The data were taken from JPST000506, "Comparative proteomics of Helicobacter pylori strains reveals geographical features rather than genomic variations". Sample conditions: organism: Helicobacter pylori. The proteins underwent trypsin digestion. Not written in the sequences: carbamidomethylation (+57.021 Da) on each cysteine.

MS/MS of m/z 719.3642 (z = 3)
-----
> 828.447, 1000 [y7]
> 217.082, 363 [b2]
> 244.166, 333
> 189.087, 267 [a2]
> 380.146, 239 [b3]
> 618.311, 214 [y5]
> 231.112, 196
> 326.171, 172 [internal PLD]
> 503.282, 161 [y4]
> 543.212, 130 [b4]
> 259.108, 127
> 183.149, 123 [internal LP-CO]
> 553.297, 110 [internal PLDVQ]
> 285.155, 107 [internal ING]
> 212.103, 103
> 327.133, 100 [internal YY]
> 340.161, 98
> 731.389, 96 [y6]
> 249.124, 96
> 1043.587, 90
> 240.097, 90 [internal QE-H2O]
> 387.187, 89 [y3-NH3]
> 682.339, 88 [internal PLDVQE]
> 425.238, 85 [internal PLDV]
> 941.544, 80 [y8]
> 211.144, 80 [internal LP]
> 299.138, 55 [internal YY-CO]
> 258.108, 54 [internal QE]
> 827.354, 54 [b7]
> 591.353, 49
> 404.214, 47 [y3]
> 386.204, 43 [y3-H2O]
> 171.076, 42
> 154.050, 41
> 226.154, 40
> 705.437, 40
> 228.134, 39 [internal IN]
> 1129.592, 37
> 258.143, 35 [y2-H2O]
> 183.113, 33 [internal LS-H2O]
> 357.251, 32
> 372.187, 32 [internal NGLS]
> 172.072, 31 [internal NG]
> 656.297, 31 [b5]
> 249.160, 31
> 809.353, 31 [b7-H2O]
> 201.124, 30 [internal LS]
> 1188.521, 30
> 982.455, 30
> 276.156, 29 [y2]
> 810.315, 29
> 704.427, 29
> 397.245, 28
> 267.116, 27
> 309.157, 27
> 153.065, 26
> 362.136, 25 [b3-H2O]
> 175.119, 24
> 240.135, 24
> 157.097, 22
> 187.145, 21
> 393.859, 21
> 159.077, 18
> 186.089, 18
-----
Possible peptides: {"SEYYINGLSTSLPLDVQEK": 0.99}
Modifications: none; Chemical formula: C96H150N22O34; Calculated mass: 2155.0685 Da; Cleavages seen: 12 of 18; Protein: tRNA uridine 5-carboxymethylaminomethyl modification enzyme MnmG (mnmG, P56138); Residues: 302-320; Taxon: Helicobacter pylori; Neutral mass: 2155.071 Da; Order not fixed by the main ion series: S1-E2, N6-G7, L8-S11, E18-K19